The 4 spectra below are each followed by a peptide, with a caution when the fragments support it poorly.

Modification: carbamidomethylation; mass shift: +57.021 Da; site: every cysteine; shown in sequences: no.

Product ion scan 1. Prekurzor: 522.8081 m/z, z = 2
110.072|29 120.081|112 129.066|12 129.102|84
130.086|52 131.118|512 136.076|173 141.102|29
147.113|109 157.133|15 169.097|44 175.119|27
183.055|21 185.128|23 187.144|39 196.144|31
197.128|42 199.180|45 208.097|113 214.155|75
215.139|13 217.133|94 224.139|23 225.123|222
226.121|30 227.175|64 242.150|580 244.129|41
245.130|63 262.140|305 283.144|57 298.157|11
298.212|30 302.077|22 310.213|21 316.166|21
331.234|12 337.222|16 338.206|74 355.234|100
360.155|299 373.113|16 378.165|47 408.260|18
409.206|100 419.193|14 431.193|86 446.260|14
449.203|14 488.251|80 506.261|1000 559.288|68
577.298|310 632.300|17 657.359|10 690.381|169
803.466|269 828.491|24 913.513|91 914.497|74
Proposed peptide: LQLLAPFDK [firm]
PTMs: none | Theoretical neutral mass: 1043.6015 Da | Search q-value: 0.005 | Observed mass: 1043.602 Da | Stretches of unproven order: L1-Q2
Peak identities: y1 +K = 147.113 | y2 +D = 262.140 | y3 +F = 409.206 | y4 +P = 506.261 | y5 +A = 577.298 | y6 +L = 690.381 | y7 +L = 803.466 | b2 +LQ = 242.150 | b3 +L = 355.234 | y1-H2O = 129.102 | y1-NH3 = 130.086 | y2-H2O = 244.129 | y4-H2O = 488.251 | y5-H2O = 559.288 | y8-H2O = 913.513 | y8-NH3 = 914.497 | b2-H2O = 224.139 | b2-NH3 = 225.123 | b3-H2O = 337.222 | b3-NH3 = 338.206 | a2 = 214.155 | int AP-CO = 141.102 | int LA-CO = 157.133 | int AP = 169.097 | int LA = 185.128 | int LL-CO = 199.180 | int PF-CO = 217.133 | int LL = 227.175 | int PF = 245.130 | int LLA = 298.212 | int APF = 316.166 | int PFD = 360.155 | int APFD = 431.193 | Imm-F = 120.081

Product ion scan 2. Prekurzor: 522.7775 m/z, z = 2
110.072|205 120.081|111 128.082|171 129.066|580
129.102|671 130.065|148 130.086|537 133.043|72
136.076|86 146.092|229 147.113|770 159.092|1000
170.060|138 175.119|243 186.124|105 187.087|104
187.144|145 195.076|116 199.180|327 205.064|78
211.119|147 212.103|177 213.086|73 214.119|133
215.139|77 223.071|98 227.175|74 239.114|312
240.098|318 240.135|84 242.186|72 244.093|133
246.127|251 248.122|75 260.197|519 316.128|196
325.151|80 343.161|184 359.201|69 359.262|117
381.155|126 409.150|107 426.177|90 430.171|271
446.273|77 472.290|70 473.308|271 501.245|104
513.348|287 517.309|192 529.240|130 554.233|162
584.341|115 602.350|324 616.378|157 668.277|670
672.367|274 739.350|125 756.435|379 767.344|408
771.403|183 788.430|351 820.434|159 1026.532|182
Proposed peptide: QQWENVLK [firm]
PTMs: none | Theoretical neutral mass: 1043.5400 Da | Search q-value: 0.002 | Observed mass: 1043.540 Da | Stretches of unproven order: none
Peak identities: y1 +K = 147.113 | y2 +L = 260.197 | y3 +V = 359.262 | y4 +N = 473.308 | y5 +E = 602.350 | y6 +W = 788.430 | y1-H2O = 129.102 | y1-NH3 = 130.086 | y2-H2O = 242.186 | y5-H2O = 584.341 | y6-NH3 = 771.403 | b2-H2O = 239.114 | b2-NH3 = 240.098 | b3-NH3 = 426.177 | b4-H2O = 554.233 | b5-H2O = 668.277 | b6-H2O = 767.344 | int NV-CO = 186.124 | int NV = 214.119 | int EN = 244.093 | int WE = 316.128 | int ENV-H2O = 325.151 | int ENV = 343.161 | int WEN = 430.171 | int WENV = 529.240 | Imm-W = 159.092

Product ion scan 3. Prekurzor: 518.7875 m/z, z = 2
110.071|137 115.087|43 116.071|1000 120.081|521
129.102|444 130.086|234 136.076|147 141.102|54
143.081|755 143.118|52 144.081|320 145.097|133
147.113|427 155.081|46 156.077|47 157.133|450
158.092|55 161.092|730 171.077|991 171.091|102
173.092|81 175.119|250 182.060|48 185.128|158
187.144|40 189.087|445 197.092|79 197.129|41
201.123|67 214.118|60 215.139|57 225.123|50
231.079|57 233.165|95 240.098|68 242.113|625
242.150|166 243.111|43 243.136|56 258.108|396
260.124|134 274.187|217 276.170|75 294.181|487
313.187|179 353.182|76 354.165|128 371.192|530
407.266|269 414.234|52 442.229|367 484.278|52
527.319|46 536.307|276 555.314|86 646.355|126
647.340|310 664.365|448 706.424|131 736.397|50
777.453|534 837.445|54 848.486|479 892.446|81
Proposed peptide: KDGLIESFK [fair]
Observed mass: 1035.560 Da
Peak identities: y1 +K = 147.113 | y2 +F = 294.181 | b4 = 414.234 | b5 +I = 527.319 | y1-H2O = 129.102 | y1-NH3 = 130.086 | y2-H2O = 276.170 | Imm-F = 120.081

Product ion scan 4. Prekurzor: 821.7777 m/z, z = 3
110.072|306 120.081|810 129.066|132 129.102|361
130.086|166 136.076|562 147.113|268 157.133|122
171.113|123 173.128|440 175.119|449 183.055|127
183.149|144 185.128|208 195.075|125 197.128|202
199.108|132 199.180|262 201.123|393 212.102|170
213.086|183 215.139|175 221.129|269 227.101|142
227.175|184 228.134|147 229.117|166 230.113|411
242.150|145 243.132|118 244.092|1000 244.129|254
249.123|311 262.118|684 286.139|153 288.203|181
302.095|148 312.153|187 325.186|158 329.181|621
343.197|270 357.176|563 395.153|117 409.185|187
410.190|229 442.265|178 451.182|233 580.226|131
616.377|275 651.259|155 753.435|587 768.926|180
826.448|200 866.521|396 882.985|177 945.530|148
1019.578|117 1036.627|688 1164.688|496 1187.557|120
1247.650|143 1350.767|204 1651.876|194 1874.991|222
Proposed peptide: no peptide assigned
Observed mass: 2462.311 Da

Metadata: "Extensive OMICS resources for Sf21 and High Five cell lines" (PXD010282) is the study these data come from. The study covers Spodoptera frugiperda and Trichoplusia ni. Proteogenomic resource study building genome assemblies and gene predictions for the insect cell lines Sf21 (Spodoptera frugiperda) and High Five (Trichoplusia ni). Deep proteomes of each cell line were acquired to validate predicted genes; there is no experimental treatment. Enzyme used for proteolysis: trypsin. Note that fragments of known charge are reported as if singly charged.